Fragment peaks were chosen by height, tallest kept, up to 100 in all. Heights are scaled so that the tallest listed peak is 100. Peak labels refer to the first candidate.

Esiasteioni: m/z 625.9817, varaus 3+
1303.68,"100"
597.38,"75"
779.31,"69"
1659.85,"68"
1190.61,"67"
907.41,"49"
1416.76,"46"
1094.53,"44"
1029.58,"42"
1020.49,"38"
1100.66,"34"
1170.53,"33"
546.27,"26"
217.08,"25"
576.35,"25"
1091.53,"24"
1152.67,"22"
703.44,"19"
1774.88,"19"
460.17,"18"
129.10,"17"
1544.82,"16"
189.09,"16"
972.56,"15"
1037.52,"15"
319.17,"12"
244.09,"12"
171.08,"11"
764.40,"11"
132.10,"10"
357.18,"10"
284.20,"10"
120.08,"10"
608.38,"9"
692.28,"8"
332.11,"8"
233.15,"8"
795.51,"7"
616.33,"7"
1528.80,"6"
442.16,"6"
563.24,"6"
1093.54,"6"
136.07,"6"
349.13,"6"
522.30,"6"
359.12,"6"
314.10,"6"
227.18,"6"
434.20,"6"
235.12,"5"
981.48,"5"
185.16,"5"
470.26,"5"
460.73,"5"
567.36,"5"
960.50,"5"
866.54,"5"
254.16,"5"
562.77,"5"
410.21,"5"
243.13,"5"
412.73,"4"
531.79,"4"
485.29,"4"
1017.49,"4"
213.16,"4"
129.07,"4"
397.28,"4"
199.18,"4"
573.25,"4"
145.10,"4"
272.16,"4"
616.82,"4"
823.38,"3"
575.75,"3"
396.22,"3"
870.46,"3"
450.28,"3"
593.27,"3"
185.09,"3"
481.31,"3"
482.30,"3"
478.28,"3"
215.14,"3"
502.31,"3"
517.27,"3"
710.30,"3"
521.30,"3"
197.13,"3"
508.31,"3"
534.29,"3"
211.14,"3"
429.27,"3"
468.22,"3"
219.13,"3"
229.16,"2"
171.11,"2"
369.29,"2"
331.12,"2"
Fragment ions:
  319.17 y(3) +SGR
  434.20 y(4) +D
  563.24 y(5) +E
  692.28 y(6) +E
  779.31 y(7) +S
  907.41 y(8) +K
  1020.49 y(9) +L
  1091.53 y(10) +A
  546.27 y(10)++
  1190.61 y(11) +V
  1303.68 y(12) +I
  1416.76 y(13) +I
  1544.82 y(14) +Q
  1659.85 y(15) +D
  1774.88 y(16) +D
  217.08 b(2) +TD
  332.11 b(3) +D
  460.17 b(4) +Q
  573.25 b(5) +I
  764.40 y(14)-NH3++
  314.10 b(3)-H2O
  442.16 b(4)-H2O
  189.09 a(2)
  171.11 VA internal
  185.16 IV-CO internal
  199.18 II-CO internal
  213.16 IV internal
  227.18 II internal
  244.09 DQ internal
  284.20 IVA internal
  357.18 DQI internal
  359.12 DDQ internal
  397.28 IIVA internal
  470.26 DQII internal
Best candidate: TDDQIIVALKSEEDSGR
ID confidence: almost certain, 99%
Mods: none
Error: +0.6 ppm
From protein: Soluble calcium-activated nucleotidase 1 (CANT1, Q8WVQ1)
Protein positions: 353-369
Species: Homo sapiens
Observed mass: 1874.923 Da

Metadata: The sample was taken from Homo sapiens. Sample conditions: strain: C1R.B*07:02; material: B-lymphoblastoid cells; genotype: transfected with HLA-B*07:02; treatment: uninfected; extract: HLA class I peptides immunopurified with W6/32 antibody; fraction: pool 1. Protease treatment was omitted before the peptides were measured. The experiment used Q Exactive as its mass spectrometer.